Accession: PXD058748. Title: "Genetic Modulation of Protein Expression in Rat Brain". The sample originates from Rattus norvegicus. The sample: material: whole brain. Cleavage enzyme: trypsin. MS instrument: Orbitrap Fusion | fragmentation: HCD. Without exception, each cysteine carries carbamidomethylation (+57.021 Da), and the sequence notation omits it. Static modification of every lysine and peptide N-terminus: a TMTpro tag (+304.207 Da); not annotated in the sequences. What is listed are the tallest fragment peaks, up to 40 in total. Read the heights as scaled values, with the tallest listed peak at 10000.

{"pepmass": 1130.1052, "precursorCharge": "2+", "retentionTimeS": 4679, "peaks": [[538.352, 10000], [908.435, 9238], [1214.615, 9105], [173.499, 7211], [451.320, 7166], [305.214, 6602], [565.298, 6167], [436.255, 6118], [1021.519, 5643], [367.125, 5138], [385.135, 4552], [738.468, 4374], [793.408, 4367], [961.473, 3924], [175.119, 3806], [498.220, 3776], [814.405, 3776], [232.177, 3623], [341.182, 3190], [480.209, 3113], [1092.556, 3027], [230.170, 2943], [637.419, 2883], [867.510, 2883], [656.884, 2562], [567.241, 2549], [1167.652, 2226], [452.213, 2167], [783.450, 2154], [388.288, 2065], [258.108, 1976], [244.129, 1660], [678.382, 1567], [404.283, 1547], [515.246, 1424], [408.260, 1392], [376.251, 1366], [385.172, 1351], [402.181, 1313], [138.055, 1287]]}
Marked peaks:
451.320 y1 +K
538.352 y2 +S
637.419 y3 +V
738.468 y4 +T
867.510 y5 +E
1167.652 y8 +SNV
436.255 b1 +M
565.298 b2 +E
678.382 b3 +I
793.408 b4 +D
908.435 b5 +D
1021.519 b6 +L
1092.556 b7 +A
408.260 a1
305.214 whole tag
Best candidate: MEIDDLASNVETVSK - high, 99%
Calculated mass: 2258.1961 Da
Protein: Myosin-2 (Myh2, G3V6E1)
Position in protein: 1233-1247
Species: Rattus norvegicus
Observed mass: 2258.196 Da
Order not fixed by the main ion series: S8-V10